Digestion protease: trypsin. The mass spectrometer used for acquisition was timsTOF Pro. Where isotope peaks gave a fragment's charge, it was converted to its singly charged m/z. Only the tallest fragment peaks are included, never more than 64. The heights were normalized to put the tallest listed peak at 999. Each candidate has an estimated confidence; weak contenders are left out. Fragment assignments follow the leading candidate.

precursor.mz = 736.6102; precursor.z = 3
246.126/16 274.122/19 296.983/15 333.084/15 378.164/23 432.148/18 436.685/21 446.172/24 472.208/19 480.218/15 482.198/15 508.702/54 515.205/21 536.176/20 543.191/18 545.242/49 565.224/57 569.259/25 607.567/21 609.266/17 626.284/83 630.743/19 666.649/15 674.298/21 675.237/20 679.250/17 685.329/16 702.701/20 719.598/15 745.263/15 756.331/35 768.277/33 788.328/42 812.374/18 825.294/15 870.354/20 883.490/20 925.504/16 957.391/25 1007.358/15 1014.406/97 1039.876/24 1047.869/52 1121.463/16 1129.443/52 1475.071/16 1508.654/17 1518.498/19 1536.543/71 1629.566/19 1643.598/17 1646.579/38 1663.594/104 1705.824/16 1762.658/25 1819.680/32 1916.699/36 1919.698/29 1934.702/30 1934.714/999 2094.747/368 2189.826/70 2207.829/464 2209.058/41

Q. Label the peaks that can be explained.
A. 472.208 -> y3 +HC(+57.02)R; 569.259 -> y4 +P; 626.284 -> y5 +G; 378.164 -> y6^2 +E; 870.354 -> y7 +D; 957.391 -> y8 +S; 1014.406 -> y9 +G; 1129.443 -> y10 +D; 565.224 -> y10^2; 630.743 -> y11^2 +M; 768.277 -> y13^2 +DC(+57.02); 1663.594 -> y14 +Q; 1762.658 -> y15 +V; 1819.680 -> y16 +G; 1934.702 -> y17 +N(+0.98); 2094.747 -> y18 +C(+57.02); 1047.869 -> y18^2; 274.122 -> b2 +LC(+57.02); 446.172 -> b4 +N(+0.98)G; 545.242 -> b5 +V; 788.328 -> b7 +QD; 609.266 -> y5-17; 1518.498 -> y13-17; 1646.579 -> y14-17; 1916.699 -> y17-18; 246.126 -> a2; 2207.829 -> prec; 333.084 -> internal-C(+57.02)N(+0.98)G

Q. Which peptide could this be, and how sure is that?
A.
  LC(+57.02)N(+0.98)GVQDC(+57.02)MDGSDEGPHC(+57.02)R - high

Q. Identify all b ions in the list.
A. b2, b4, b5 and b7.